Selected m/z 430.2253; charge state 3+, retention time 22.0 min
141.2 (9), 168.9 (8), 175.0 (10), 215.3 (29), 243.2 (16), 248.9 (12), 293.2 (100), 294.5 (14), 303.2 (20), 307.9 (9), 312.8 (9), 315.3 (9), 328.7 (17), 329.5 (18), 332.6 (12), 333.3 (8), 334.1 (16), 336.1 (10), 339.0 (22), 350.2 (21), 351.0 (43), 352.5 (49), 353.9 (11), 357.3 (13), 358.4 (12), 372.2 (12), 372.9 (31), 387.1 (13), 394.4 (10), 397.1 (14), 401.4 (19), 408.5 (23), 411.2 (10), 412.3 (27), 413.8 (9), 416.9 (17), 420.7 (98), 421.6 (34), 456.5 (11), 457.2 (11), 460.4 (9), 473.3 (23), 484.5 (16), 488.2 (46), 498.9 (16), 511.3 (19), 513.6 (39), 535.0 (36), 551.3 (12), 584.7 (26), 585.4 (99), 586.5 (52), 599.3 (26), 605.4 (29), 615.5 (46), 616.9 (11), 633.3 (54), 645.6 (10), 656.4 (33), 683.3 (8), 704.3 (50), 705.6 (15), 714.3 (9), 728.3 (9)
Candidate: NGKTSPASKDQR, 0.50; alternatively VAHEPVAPPEDK, 0.10
Precursor neutral mass: 1287.654 Da
Marked peaks for the leading candidate: 303.2 y2, 633.3 y5, 704.3 y6, 352.5 y6^2+, 401.4 y7^2+, 488.2 b5, 293.2 b6^2+, 656.4 b7, 328.7 b7^2+, 372.2 b8^2+ or b11^3+

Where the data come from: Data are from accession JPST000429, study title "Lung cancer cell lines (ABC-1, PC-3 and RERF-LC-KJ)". Sample from Homo sapiens. Proteolysis was carried out with trypsin. Instrument = LTQ Orbitrap; fragmentation = CID. Fragment m/z values are accurate only to about 0.5.